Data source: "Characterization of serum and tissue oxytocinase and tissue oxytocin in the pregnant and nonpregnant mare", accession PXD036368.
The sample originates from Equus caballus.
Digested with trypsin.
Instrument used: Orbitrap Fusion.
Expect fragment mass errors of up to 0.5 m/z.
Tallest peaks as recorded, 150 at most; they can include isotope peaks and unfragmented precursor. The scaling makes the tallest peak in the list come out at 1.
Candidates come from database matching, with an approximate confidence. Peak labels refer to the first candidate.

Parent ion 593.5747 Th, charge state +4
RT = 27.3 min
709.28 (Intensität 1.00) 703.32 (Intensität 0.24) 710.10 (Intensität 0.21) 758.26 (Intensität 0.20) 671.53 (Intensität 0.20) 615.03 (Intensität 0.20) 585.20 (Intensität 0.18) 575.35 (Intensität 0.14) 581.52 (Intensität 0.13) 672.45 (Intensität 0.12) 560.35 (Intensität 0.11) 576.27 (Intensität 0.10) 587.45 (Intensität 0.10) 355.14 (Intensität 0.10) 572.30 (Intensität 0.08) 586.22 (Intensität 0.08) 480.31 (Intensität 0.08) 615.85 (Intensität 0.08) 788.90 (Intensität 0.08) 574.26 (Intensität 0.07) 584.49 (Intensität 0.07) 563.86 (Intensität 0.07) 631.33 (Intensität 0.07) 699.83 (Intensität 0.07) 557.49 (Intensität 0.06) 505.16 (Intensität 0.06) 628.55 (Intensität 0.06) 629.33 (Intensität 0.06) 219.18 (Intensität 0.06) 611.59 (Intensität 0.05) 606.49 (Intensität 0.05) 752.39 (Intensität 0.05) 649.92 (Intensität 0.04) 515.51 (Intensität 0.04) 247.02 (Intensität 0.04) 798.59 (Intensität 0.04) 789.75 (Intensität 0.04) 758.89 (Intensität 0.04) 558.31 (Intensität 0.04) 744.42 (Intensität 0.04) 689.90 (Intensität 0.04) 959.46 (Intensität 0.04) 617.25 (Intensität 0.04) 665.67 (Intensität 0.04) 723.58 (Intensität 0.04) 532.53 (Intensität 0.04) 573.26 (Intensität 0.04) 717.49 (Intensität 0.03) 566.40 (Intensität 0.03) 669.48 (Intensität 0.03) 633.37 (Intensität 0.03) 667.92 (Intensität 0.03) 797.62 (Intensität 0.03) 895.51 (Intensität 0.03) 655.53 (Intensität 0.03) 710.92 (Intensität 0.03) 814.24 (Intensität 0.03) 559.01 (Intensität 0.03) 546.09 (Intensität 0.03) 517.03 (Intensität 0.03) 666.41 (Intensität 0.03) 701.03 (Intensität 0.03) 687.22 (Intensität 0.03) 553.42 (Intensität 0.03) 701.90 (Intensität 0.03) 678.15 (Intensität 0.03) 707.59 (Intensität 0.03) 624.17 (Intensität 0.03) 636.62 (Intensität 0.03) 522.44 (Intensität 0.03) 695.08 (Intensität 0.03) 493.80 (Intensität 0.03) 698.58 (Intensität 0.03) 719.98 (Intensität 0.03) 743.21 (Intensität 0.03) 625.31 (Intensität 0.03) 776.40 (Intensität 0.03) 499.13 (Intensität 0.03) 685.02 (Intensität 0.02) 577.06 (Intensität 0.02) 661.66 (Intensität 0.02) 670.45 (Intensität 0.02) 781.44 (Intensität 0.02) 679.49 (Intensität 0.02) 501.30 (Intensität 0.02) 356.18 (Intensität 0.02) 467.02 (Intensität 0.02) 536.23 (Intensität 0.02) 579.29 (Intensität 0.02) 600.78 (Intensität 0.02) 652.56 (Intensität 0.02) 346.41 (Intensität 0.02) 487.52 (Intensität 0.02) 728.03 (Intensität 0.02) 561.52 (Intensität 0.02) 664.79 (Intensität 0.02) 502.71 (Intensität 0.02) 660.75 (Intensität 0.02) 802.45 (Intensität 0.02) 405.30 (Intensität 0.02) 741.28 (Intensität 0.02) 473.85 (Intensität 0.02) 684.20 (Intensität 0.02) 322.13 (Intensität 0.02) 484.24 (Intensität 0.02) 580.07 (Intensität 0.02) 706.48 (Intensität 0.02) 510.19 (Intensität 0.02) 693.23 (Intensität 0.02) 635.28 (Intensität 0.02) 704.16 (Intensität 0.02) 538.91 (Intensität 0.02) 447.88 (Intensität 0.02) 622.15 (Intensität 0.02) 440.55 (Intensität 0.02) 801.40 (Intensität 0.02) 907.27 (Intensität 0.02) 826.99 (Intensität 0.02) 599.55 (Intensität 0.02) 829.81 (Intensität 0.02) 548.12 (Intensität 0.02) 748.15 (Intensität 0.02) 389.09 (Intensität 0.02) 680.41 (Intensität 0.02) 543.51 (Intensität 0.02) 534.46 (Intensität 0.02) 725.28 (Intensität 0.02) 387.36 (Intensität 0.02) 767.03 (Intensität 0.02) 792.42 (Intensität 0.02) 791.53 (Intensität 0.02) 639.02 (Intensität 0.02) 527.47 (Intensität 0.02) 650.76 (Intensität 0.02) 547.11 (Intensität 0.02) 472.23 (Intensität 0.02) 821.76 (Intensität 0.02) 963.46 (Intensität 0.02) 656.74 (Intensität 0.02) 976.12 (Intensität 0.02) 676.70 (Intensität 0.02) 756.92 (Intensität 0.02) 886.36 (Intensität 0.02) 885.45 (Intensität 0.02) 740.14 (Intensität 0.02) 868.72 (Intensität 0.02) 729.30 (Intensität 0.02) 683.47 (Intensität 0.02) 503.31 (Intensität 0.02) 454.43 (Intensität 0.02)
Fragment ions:
| m/z | ion |
|---|---|
| 615.03 | y11++ |
| 709.28 | y20+++ |
| 758.26 | y21+++ +F |
| 572.30 | b11++ |
Possible identities:
#1 VFIYHGAANGINTKPTQILEGK (confidence 99%)
PTMs: none | Monoisotopic mass: 2370.2696 Da | Explained intensity: 21% | Protein match: Integrin alpha-6 (ITGA6, A0A9L0SUH9) | Organism: Equus caballus